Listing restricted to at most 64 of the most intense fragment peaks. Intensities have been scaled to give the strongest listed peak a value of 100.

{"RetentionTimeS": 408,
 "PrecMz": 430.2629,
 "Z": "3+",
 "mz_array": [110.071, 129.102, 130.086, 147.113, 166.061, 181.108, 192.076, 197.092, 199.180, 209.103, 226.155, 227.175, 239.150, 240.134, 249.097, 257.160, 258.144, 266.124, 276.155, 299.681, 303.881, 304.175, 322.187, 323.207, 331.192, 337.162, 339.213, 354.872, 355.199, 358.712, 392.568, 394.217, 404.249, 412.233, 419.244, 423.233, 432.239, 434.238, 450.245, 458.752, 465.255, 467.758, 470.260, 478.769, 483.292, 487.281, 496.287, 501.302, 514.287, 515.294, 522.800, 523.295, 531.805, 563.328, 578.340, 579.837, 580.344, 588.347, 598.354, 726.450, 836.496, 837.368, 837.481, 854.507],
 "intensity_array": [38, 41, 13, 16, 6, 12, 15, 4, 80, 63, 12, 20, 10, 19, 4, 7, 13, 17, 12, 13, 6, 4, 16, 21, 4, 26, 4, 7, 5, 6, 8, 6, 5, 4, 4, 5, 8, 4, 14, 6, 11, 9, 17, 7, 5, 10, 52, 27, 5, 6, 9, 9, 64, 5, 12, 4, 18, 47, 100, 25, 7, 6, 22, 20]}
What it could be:
1. LLAHQKPPKEK, very strong, 99%
Modifications: none | Molecular formula: C59H101N17O15 | Monoisotopic mass: 1287.7663 Da | Precursor error: +0.4 ppm | Share of listed intensity explained: 85% | Backbone bonds with an ion: 10 of 10 | Species: Homo sapiens | Order taken from the database: none
Fragment assignments: 110.071 (immonium H), 129.102 (y1-H2O), 130.086 (y1-NH3), 147.113 (y1), 181.108 (int(AH-CO)), 199.180 (a2), 209.103 (int(AH)), 226.155 (int(KP)), 227.175 (b2), 257.160 (int(QK)), 258.144 (y2-H2O), 266.124 (int(HQ)), 276.155 (y2), 299.681 (y5++), 322.187 (int(LAH)), 323.207 (int(KPP)), 331.192 (y8+++), 337.162 (int(AHQ)), 354.872 (y9+++), 355.199 (int(PKE)), 392.568 (y10+++), 394.217 (int(HQK)), 404.249 (y3), 419.244 (y7-NH3++), 450.245 (int(LAHQ)), 465.255 (int(AHQK)), 483.292 (y4-H2O), 487.281 (y8-H2O++), 496.287 (y8++), 501.302 (y4), 522.800 (y9-H2O++), 523.295 (y9-NH3++), 531.805 (y9++), 563.328 (b5), 579.837 (y10-NH3++), 580.344 (y5-H2O), 588.347 (y10++), 598.354 (y5), 726.450 (y6), 836.496 (y7-H2O), 837.481 (y7-NH3), 854.507 (y7)

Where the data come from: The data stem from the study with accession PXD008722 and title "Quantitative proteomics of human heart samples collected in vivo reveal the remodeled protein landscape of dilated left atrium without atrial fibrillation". This one is from Homo sapiens. Recorded for this sample: material: right atrium biopsy; clinical group: mitral valve regurgitation; fraction: 11. The digestion used trypsin. Spectra from Q Exactive, fragmentation method HCD.